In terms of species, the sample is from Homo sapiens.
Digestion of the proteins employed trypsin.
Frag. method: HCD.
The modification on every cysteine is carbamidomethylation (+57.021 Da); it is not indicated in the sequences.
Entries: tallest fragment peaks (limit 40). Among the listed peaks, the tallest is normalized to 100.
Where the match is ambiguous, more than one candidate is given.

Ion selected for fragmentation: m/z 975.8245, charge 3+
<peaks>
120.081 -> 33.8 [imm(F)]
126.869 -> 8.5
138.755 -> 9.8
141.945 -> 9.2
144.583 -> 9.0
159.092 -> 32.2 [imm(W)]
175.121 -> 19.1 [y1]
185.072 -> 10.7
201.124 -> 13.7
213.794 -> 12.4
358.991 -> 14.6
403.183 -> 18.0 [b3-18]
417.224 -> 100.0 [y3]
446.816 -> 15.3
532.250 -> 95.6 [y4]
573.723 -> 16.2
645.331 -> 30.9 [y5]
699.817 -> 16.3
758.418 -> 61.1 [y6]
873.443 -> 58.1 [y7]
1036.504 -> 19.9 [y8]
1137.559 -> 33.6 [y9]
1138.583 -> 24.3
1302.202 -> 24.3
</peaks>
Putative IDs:
1) FSWFAGEKLTFVDFLTYDILDQNR (strong)
Modified residues: none
Molecular formula: C139H197N31O39
Theoretical neutral mass: 2924.4385 Da
Share of listed intensity explained: 73%
Cleavages seen: 8 of 23
Protein match: Glutathione S-transferase Mu 3 (GSTM3, P21266)
Taxon: Homo sapiens
Measured neutral mass: 2924.452 Da
Residues whose order the peaks leave open: F1-L15, Q22-N23